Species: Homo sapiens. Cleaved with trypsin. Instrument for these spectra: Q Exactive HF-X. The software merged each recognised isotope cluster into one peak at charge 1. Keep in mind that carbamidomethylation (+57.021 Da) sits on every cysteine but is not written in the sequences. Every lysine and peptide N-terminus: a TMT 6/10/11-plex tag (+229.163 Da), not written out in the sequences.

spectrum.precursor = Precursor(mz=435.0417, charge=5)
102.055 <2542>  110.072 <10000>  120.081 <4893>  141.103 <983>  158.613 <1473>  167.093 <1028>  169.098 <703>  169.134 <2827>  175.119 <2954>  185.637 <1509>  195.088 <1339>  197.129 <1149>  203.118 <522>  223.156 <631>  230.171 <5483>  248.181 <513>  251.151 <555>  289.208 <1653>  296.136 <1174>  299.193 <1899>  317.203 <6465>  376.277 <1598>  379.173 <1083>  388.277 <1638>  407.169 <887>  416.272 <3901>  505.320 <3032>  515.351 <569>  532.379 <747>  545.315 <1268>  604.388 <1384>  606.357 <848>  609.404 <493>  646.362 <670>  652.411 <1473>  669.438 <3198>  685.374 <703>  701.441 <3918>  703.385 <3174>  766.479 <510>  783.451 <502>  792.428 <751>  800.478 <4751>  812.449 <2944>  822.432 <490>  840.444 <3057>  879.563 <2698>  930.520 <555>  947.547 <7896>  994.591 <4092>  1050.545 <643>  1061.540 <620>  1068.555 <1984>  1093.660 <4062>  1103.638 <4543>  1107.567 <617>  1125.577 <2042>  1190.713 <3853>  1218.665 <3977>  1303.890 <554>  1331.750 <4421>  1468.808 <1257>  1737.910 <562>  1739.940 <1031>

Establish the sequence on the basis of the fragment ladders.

With m/z 435.0417 and charge 5+, the precursor has a neutral mass of 2170.172 Da.

y series (read from the C-terminus; start 19.018, water plus a proton):
y1 175.119: +156.101 = R
y2 532.379: +357.260 = K(+229.16)
y3 669.438: +137.059 = H
y4 800.478: +131.040 = M
y5 947.547: +147.069 = F
y 1103.638: +156.091 = tentatively R, or G + V, order unknown
y 1218.665: +115.027 = D
y 1331.750: +113.085 = L/I
y 1468.808: +137.058 = H
Subtract the last y ion from the whole peptide (MH+): 702.37 = an unread stretch

Reading from the N-terminal end, the b series starts at a proton (1.007):
b1 317.203: +316.196 = S with the terminal +229.16
b2 416.272: +99.069 = V
b3 545.315: +129.043 = E
b4 646.362: +101.047 = T
b5 703.385: +57.023 = G
b6 840.444: +137.059 = H
b8 1068.555: +228.111 = tentatively D + L/I, or E + V, or M + P, order unknown
b9 1125.577: +57.022 = G

The complement of y 947.547 lies 99.06 from b 1125.577: V

The matched peptide is SVETGHLDGVFMHKR, calculated mass 2170.172 Da. The ladders do not distinguish L from I.

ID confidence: very high
Matched peaks: 110.072 immonium H, 947.547 y5+, 317.203 b1+, 230.171 whole tag, 120.081 immonium F, 800.478 y4+, 1103.638 y7+, 1331.750 y9+, 1218.665 y8+, 416.272 b2+, 669.438 y3+, 703.385 b5+, 840.444 b6+, 175.119 y1+, 812.449 a6+, 102.055 immonium E, 1125.577 b9+, 1068.555 b8+, 289.208 a1+, 388.277 a2+, 652.411 y3-NH3+, 195.088 int. GH, 545.315 b3+, 1468.808 y10+, 296.136 int. TGH, 167.093 int. GH-CO, 532.379 y2+, 685.374 b5-H2O+, 646.362 b4+, 1050.545 b8-H2O+, 223.156 int. HL-CO, 1107.567 b9-H2O+, 515.351 y2-NH3+, 1737.910 y13-H2O+, 930.520 y5-NH3+, 251.151 int. HL, 783.451 y4-NH3+, 822.432 b6-H2O+